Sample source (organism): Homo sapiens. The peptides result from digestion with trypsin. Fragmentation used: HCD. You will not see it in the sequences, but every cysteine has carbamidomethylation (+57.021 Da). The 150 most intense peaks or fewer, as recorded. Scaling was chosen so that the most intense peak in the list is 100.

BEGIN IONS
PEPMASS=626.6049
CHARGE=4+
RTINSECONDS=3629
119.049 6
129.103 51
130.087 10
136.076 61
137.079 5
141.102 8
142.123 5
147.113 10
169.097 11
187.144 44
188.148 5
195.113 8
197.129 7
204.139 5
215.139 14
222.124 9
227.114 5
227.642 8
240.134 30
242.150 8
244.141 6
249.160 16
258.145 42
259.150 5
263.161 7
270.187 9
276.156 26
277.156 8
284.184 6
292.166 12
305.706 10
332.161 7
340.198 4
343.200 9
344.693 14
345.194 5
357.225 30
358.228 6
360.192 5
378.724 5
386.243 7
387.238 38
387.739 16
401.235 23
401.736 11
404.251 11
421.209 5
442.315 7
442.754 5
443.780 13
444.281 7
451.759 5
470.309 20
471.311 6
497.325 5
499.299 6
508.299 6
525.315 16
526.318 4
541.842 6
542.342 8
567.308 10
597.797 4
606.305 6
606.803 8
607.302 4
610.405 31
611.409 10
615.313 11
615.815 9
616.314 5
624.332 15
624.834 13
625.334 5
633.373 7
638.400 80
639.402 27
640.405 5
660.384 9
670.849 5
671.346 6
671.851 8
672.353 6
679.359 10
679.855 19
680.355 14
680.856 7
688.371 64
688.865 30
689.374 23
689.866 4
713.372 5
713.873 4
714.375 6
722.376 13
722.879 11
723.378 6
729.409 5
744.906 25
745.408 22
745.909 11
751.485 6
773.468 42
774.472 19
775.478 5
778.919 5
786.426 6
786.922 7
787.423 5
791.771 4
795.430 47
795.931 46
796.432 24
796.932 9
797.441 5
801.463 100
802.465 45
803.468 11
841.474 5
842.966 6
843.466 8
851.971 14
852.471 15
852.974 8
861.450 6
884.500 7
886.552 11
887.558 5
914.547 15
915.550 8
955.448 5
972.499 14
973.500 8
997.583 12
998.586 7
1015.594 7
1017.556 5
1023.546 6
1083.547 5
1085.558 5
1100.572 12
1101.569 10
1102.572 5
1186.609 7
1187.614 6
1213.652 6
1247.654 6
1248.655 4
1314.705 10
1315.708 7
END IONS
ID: ISRLPAYLTIQMVRFFYKEK, secure
Mods: none; Error: +3.3 ppm; Protein's organism: Homo sapiens; Observed mass: 2502.390 Da
Fragment ions: 147.113 is y1 +K; 276.156 is y2 +E; 404.251 is y3 +K; 567.308 is y4 +Y; 861.450 is y6 +FF; 1017.556 is y7 +R; 1247.654 is y9 +MV; 624.332 is y9++; 744.906 is y11++ +IQ; 795.430 is y12++ +T; 851.971 is y13++ +L; 357.225 is b3 +ISR; 470.309 is b4 +L; 284.184 is b5++ +P; 638.400 is b6 +A; 801.463 is b7 +Y; 401.235 is b7++; 914.547 is b8 +L; 1015.594 is b9 +T; 508.299 is b9++; 786.426 is b19+++; 129.103 is y1-H2O; 130.087 is y1-NH3; 258.145 is y2-H2O; 386.243 is y3-H2O; 679.359 is y10-H2O++; 679.855 is y10-NH3++; 786.922 is y12-NH3++; 842.966 is y13-H2O++; 843.466 is y13-NH3++; 340.198 is b3-NH3; 997.583 is b9-H2O; 499.299 is b9-H2O++; 442.315 is a4; 610.405 is a6; 773.468 is a7; 886.552 is a8; 141.102 is PA-CO internal; 169.097 is PA internal; 187.144 is LT-CO internal; 197.129 is LT-H2O internal; 215.139 is LT internal; 242.150 is IQ internal; 244.141 is SR internal; 249.160 is YL-CO internal; 277.156 is YL internal; 292.166 is YK internal; 332.161 is PAY internal; 343.200 is TIQ internal; 421.209 is YKE internal; 136.076 is imm(Y); 137.079 is imm(Y) iso1; 188.148 is LT-CO internal iso1; 259.150 is y2-H2O iso1; 358.228 is b3 iso1; 401.736 is b7++ iso1; 471.311 is b4 iso1; 611.409 is a6 iso1; 624.834 is y9++ iso1; 625.334 is y9++ iso2; 639.402 is b6 iso1; 640.405 is b6 iso2; 680.355 is y10-NH3++ iso1; 680.856 is y10-NH3++ iso2; 745.408 is y11++ iso1; 745.909 is y11++ iso2; 774.472 is a7 iso1; 775.478 is a7 iso2; 787.423 is y12-NH3++ iso1; 795.931 is y12++ iso1; 796.432 is y12++ iso2; 796.932 is y12++ iso3; 802.465 is b7 iso1; 803.468 is b7 iso2; 852.471 is y13++ iso1; 852.974 is y13++ iso2; 887.558 is a8 iso1; 915.550 is b8 iso1; 998.586 is b9-H2O iso1; 1248.655 is y9 iso1